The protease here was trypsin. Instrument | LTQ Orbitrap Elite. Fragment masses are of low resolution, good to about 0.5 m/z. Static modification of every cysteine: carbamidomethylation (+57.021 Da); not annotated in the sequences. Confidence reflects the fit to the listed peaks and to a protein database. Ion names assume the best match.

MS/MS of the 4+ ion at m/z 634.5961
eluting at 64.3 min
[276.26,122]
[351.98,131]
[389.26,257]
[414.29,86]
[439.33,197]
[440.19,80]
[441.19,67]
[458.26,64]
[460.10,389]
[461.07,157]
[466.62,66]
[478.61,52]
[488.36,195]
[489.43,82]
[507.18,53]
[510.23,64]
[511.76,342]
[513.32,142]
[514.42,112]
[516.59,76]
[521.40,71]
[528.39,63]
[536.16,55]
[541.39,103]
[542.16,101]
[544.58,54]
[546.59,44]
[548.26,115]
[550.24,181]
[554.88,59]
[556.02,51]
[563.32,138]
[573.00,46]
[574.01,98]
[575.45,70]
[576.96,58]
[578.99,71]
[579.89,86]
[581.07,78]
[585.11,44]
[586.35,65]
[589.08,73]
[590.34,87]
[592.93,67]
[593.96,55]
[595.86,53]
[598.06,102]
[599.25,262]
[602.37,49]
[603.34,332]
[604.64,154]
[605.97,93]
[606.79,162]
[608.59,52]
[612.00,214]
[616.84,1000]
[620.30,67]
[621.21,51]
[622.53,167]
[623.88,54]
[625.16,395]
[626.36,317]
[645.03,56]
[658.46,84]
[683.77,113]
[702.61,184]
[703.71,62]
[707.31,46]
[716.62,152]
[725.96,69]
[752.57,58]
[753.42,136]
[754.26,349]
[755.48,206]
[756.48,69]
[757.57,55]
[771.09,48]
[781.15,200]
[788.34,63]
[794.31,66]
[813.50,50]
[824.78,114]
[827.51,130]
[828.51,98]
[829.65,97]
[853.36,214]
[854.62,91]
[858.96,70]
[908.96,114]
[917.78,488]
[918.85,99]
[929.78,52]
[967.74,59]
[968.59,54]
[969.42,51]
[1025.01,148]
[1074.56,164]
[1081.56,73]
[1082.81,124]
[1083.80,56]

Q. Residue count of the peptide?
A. Length: 23 residues.

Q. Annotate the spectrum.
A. 276.26: y2 +TR, 389.26: y3 +L, 488.36: y4 +V, 603.34: y5 +D, 351.98: y6^2 +V, 625.16: b11^2, 781.15: b14^2 +ALQ, 824.78: b15^2 +S, 550.24: b15^3, 853.36: b16^2 +G, 917.78: b17^2 +E, 1025.01: b19^2 +VD, 1074.56: b20^2 +V, 754.26: b21^3 +L, 813.50: y7-18, 702.61: y6 or y19^3, 489.43: y4 M+1

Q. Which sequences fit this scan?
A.
  FVALSSKDRFPALQSGEVDVLTR (0.99)

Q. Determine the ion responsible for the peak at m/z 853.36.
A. m/z 853.36: b16^2, the first 16 residues (FVALSSKDRFPALQSG), charge 2+.

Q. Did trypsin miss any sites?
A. The count is 2, after K7 and R9.